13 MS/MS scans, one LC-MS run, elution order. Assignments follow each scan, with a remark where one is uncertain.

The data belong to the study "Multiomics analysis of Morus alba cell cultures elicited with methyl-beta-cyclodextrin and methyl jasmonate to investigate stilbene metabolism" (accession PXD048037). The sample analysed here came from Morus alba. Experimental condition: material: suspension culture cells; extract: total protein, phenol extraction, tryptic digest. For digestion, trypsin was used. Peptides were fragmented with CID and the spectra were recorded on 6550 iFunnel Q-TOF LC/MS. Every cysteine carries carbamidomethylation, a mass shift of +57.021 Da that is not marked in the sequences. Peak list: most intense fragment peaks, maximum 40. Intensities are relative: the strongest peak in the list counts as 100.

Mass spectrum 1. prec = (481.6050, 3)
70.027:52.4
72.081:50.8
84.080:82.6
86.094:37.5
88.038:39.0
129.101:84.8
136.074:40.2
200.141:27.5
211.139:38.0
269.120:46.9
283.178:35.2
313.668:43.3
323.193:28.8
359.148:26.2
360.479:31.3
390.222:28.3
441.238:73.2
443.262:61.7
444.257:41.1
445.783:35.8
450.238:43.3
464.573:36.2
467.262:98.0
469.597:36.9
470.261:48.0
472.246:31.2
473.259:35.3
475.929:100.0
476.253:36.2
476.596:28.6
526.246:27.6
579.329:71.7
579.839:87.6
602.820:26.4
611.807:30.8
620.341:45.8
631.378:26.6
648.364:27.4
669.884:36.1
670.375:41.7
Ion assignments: none made
Possible peptides: no reliable match

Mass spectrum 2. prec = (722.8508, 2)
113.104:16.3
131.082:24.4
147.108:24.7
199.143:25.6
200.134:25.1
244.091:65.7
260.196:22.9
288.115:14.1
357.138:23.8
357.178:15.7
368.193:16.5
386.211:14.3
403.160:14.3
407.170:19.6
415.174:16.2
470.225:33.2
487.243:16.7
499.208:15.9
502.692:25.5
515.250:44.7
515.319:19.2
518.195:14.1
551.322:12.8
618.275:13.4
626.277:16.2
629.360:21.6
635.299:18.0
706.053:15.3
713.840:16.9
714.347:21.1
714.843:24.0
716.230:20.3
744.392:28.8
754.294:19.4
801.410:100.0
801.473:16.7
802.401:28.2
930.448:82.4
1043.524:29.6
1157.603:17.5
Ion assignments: none made
Possible peptides: not identified

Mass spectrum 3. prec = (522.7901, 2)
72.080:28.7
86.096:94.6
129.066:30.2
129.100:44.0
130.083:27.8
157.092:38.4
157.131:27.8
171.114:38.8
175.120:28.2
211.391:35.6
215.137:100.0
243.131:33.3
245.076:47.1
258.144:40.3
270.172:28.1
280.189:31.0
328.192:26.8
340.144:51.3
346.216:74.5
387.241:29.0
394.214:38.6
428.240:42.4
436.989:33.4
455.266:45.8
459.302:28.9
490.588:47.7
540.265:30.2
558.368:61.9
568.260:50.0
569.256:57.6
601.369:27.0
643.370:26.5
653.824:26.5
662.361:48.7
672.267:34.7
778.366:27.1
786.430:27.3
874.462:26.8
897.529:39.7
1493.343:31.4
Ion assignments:
175.12 y_1 +R
346.22 y_2 +K(carb)
459.30 y_3 +I
558.37 y_4 +V
243.13 b_2 +EI
340.14 b_3-H2O
568.26 b_5-H2O
215.14 a_2
72.08 imm V
86.10 imm L/I
Possible peptides:
* EIDEVIK(carb)R | strong
Modifications: carbamylation on K7 | Bonds covered: 5 of 7 | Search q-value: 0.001 | Stretches of unproven order: E1-I2, D3-E4

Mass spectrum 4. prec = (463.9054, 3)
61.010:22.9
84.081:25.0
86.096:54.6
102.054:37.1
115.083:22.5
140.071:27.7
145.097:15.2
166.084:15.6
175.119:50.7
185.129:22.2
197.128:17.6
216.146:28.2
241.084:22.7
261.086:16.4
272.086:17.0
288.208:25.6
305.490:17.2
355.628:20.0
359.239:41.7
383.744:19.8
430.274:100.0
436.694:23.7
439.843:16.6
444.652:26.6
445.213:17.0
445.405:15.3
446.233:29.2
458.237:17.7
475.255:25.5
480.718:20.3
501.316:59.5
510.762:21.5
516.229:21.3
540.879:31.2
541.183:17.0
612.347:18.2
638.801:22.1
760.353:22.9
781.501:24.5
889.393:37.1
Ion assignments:
175.12 y_1 +R
288.21 y_2 +L
359.24 y_3 +A
430.27 y_4 +A
501.32 y_5 +A
638.80 y_11++
760.35 b_6
889.39 b_7 +E
480.72 b_8++ +A
516.23 b_9++ +A
612.35 y_6-H2O
436.69 b_7-NH3++
458.24 precursor-NH3+++
185.13 int. AL
84.08 imm K-NH3
86.10 imm L/I
102.05 imm E
Possible peptides:
* LKEMED(me)EAAALR | very weak
* LKE(me)MEDEAAALR | very weak
* LKEME(me)DEAAALR | very weak
* LK(me)EMEDEAAALR | very weak

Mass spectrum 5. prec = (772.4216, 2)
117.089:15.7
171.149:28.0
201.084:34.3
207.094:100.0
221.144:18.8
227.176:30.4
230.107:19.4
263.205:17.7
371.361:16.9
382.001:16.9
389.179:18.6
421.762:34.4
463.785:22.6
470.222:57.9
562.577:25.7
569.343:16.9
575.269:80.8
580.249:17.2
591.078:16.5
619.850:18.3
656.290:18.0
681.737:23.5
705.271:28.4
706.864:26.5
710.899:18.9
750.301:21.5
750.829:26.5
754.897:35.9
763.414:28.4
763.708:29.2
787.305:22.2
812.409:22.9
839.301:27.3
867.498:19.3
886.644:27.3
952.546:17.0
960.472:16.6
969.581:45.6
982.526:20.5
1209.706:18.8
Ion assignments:
207.09 y_2 +TS
575.27 y_6
960.47 y_10
227.18 b_2 +LL
969.58 b_9
569.34 b_11++ +PA
706.86 y_14-H2O++
952.55 b_9-NH3
710.90 b_14-H2O++
763.41 precursor-H2O++
Possible peptides:
* LLVK(carb)SGVTQPAAETS | weak

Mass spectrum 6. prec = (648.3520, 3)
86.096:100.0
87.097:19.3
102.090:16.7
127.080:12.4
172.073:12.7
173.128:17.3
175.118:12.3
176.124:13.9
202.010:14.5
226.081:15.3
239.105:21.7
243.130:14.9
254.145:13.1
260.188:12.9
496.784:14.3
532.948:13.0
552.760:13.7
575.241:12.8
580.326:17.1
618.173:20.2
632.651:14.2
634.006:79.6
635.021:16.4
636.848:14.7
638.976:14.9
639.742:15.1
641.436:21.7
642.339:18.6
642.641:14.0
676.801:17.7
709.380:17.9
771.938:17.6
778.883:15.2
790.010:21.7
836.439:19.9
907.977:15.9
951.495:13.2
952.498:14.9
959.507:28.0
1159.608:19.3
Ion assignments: none made
Possible peptides: not identified

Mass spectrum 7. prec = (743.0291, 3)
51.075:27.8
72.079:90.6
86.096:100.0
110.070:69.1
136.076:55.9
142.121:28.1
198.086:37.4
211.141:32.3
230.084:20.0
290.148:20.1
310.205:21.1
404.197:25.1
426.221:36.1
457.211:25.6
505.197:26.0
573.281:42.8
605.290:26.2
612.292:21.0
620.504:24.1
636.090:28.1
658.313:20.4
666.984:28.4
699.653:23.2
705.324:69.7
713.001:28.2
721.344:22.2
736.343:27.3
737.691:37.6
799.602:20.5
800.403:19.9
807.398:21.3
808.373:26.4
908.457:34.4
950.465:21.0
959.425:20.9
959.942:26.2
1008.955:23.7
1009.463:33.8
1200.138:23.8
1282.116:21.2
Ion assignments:
426.22 y_3 +HNR
573.28 y_4 +F
736.34 y_5 +Y
807.40 y_6 +A
404.20 y_6++
959.43 y_16++
1008.96 y_17++ +V
705.32 y_18+++ +P
211.14 b_2 +IP
310.21 b_3 +V
72.08 imm V
86.10 imm L/I
110.07 imm H
136.08 imm Y
1009.46 y_17++ isotope
Possible peptides:
* IPVGGNLQS(fo)FDYTAYFHNR | very weak
* IPVGGNLQSFDYT(fo)AYFHNR | very weak

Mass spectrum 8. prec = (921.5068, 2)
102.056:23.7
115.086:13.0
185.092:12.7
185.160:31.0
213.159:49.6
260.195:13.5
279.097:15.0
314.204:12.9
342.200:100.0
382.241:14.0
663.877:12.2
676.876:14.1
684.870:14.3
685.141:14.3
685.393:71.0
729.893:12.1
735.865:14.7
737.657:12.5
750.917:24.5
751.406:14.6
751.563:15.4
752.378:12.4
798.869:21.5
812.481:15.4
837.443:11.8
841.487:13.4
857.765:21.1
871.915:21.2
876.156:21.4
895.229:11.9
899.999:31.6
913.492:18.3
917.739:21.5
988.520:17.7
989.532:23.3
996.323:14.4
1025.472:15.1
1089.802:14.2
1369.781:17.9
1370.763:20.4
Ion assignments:
260.20 y_2 +LK
988.52 y_10
1369.78 y_13 +PK(carb)L
685.39 y_13++
750.92 y_14++ +M
213.16 b_2 +IV
342.20 b_3 +E
913.49 y_9-H2O
676.88 y_13-NH3++
837.44 b_7-NH3
314.20 a_3
382.24 int. PK(carb)L
102.06 imm E
Possible peptides:
* IVEMPK(carb)LGESAAIEALK | very weak
* LVEMPK(carb)LGESAAIEAIK | very weak

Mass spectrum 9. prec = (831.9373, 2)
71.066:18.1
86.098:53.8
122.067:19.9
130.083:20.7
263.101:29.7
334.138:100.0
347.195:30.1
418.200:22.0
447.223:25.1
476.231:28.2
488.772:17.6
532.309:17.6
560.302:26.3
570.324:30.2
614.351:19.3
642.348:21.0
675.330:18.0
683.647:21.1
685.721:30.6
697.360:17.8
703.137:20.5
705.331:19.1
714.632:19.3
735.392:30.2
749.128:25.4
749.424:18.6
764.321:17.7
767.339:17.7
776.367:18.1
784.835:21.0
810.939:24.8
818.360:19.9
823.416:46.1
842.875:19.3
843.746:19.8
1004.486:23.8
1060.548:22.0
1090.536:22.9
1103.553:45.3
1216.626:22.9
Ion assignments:
476.23 y_4
776.37 y_6 +K(carb)E
1004.49 y_8 +DL
1103.55 y_9 +V
1216.63 y_10 +L
263.10 b_2 +FD
334.14 b_3 +A
447.22 b_4 +L
560.30 b_5 +L
532.31 a_5
823.42 precursor-NH3++
86.10 imm L/I
Possible peptides:
* FDALLVDLK(carb)EAEEK | strong
Modifications: carbamylation on K9 | Bonds covered: 7 of 13 | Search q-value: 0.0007 | Stretches of unproven order: F1-D2, D7-L8, K9-E10, A11-K14

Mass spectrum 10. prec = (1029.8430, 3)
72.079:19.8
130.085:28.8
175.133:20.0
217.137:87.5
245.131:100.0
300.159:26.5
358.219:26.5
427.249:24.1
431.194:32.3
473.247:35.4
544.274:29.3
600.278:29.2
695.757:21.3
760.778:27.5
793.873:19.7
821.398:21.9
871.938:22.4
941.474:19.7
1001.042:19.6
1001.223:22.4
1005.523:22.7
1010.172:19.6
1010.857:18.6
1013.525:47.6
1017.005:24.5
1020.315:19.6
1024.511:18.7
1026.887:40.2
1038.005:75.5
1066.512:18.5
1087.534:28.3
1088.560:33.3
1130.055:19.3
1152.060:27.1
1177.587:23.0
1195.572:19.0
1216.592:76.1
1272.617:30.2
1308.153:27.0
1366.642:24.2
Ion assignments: none made
Possible peptides: no confident match

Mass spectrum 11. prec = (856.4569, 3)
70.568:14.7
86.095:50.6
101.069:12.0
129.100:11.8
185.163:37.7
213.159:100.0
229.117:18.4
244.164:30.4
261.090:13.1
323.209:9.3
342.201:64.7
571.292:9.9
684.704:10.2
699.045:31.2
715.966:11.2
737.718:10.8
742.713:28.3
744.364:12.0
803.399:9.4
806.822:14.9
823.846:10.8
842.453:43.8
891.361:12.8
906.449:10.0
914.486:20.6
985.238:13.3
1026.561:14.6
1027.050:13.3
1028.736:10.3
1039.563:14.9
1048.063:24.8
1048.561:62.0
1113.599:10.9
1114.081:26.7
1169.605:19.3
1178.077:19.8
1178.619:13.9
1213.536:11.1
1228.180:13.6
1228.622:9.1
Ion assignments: none made
Possible peptides: no confident match

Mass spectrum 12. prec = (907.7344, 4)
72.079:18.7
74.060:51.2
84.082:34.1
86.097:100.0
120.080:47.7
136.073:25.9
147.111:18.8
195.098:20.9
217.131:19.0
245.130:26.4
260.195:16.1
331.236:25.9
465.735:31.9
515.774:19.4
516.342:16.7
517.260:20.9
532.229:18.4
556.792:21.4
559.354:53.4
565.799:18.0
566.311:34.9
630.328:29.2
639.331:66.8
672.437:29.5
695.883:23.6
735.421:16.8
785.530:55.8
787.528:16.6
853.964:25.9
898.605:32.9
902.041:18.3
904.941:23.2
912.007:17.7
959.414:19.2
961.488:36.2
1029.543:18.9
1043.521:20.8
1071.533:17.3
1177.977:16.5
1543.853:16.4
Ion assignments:
147.11 y_1 +K
74.06 y_1++
260.20 y_2 +L
331.24 y_3 +A
559.35 y_5 +GK(carb)
672.44 y_6 +L
785.53 y_7 +L
898.61 y_8 +I
1543.85 y_14
853.96 y_15++ +Y
465.74 b_9++
1029.54 b_10 +V
565.80 b_11++ +T
639.33 b_12++ +F
695.88 b_13++ +L
904.94 b_17++
961.49 b_18++ +L
1071.53 b_20++ +YG
735.42 y_13-NH3++
556.79 b_11-H2O++
630.33 b_12-H2O++
72.08 imm V
84.08 imm K-NH3
86.10 imm L/I
120.08 imm F
136.07 imm Y
Possible peptides:
* LIHHAVDSGVTFLDTSDLYGPFTNEILLGK(carb)ALK | strong
Modifications: carbamylation on K30 | Bonds covered: 16 of 32 | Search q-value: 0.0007 | Stretches of unproven order: L1-G9, D14-D17, P21-E25, G29-K30

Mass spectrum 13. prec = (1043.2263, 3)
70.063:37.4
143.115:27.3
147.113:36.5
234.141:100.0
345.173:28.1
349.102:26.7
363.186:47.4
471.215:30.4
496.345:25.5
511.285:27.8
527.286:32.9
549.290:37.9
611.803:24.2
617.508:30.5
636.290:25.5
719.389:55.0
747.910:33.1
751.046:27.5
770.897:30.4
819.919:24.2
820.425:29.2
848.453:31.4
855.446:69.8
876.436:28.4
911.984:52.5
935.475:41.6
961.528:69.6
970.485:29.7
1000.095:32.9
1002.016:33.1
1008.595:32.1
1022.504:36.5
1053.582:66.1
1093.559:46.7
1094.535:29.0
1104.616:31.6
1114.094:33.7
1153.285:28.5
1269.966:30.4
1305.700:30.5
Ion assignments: none made
Possible peptides: unassigned